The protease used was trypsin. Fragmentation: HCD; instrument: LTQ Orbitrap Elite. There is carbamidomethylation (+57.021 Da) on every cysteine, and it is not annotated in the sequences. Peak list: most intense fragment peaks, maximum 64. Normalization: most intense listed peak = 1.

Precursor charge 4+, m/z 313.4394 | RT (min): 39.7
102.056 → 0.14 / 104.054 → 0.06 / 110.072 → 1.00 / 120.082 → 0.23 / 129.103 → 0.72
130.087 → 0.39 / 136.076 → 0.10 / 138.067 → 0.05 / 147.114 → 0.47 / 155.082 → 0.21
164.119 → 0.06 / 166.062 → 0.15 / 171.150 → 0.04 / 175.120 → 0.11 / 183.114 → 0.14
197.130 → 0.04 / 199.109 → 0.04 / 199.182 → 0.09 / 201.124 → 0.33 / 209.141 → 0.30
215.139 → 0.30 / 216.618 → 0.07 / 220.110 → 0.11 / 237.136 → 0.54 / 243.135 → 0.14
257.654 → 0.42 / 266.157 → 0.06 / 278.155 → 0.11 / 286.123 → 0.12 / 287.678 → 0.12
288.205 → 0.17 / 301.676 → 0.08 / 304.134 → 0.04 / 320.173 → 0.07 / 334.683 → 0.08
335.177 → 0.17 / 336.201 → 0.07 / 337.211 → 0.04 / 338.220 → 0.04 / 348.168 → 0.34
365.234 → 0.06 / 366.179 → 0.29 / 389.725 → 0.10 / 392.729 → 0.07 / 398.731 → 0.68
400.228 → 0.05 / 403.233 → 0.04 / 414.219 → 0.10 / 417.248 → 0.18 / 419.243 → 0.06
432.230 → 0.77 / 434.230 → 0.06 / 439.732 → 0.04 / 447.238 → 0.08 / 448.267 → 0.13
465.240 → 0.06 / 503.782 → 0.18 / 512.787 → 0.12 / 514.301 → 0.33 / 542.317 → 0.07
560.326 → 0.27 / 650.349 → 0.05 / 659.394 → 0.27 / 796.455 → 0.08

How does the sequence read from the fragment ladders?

Charge 4+ and m/z 313.4394 put the neutral mass of the precursor at 1249.728 Da.

y ladder as read from the C-terminus, with water plus a proton (19.018) as the base:
y1 147.114: +128.096 = K
y2 278.155: +131.041 = M
y3 335.177: +57.022 = G
y4 432.230: +97.053 = P
y5 560.326: +128.096 = K
y6 659.394: +99.068 = V
y7 796.455: +137.061 = H
Delta (MH+ - last y): 454.28 = a gap that this step does not resolve

These steps get as far as <gap 454.28>HVKPGMK, leaving the gaps open.

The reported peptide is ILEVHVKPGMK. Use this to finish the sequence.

The gap of 454.28 is ILEV, calculated 454.279.
Peptide mass: 1249.722 Da (calculated).

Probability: 99%
Labelled peaks:
immonium E: 102.056
immonium M: 104.054
immonium H: 110.072
y1-H2O: 129.103
y1-NH3: 130.087
y1: 147.114
int PG: 155.082
a2: 199.182
int VH-CO: 209.141
int LE-CO: 215.139
y4++: 216.618
int VH: 237.136
int LE: 243.135
y7+++: 266.157
y2: 278.155
int PGM: 286.123
y3: 335.177
b6-H2O++: 337.211
int EVH-H2O: 348.168
int HVK: 365.234
int EVH: 366.179
y7++: 398.731
y4-H2O: 414.219
y4: 432.230
y8++: 448.267
y9-H2O++: 503.782
y9++: 512.787
y5: 560.326
y6: 659.394
y7: 796.455